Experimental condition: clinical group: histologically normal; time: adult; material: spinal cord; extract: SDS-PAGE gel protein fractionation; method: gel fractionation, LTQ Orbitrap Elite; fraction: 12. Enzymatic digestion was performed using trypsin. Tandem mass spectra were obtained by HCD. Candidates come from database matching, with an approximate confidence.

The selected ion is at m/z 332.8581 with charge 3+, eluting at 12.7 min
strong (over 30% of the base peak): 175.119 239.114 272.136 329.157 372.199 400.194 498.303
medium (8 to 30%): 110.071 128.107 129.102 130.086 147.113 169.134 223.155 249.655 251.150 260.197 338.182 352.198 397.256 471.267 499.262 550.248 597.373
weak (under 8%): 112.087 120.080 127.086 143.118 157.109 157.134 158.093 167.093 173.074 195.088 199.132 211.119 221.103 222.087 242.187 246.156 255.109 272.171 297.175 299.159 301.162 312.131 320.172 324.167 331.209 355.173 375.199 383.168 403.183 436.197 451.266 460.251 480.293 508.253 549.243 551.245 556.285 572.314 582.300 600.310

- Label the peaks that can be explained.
  imm. H: 110.07
imm. R-NH3: 112.09
y1-H2O+: 129.10
y1-NH3+: 130.09
y1+: 147.11
y3++: 199.13
internal-TH-CO: 211.12
internal-TH-H2O: 221.10
internal-HI-CO: 223.16
internal-TH: 239.11
y2-H2O+: 242.19
y4++: 249.66
internal-HI: 251.15
b2-NH3+: 255.11
y2+: 260.20
b2+: 272.14
a3+: 301.16
b3-NH3+: 312.13
internal-VTH-H2O: 320.17
b3+: 329.16
internal-VTH: 338.18
internal-THI: 352.20
a4+: 372.20
b4-NH3+: 383.17
y3+: 397.26
b4+: 400.19
internal-VTHI: 451.27
a5+: 471.27
y4-H2O+: 480.29
y4+: 498.30
b5+: 499.26
a6+: 572.31
b6-H2O+: 582.30
y5+: 597.37
b6+: 600.31

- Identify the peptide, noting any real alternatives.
  - RN(deam)GAVTHIK 99%

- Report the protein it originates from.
  Tyrosine-protein phosphatase non-receptor type 11 (PTPN11, Q06124), residues 47 to 55.

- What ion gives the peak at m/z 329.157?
  It is b3+ at m/z 329.157: the first 3 residues (RNG), charge 1+.